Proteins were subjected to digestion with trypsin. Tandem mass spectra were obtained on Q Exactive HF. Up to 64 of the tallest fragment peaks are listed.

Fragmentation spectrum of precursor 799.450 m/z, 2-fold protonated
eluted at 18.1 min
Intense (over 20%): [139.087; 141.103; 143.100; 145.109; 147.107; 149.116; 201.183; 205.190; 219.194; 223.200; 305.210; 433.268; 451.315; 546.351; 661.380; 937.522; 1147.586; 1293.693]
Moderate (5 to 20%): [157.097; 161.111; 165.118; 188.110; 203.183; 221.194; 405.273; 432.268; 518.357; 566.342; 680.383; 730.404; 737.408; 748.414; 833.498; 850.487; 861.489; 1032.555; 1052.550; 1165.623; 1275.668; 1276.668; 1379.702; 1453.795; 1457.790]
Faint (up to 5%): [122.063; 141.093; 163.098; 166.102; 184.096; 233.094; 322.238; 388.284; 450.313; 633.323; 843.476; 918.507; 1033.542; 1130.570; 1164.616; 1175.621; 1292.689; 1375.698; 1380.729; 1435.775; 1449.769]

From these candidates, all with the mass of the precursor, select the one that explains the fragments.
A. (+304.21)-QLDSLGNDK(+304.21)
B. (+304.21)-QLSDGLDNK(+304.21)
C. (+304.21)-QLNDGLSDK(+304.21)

The answer is A. b and y ions matched in the spectrum: 16 for A, 11 for B and 8 for C.

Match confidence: 0.99
Fragment annotation: 305.210 intact tag | 405.273 a1 | 433.268 b1 | 451.315 y1 | 518.357 a2 | 546.351 b2 | 566.342 y2 | 661.380 b3 | 680.383 y3 | 730.404 b4-18 | 737.408 y4 | 748.414 b4 | 833.498 a5 | 843.476 b5-18 | 850.487 y5 | 861.489 b5 | 918.507 b6 | 937.522 y6 | 1032.555 b7 | 1052.550 y7 | 1130.570 b8-17 | 1147.586 b8 | 1165.623 y8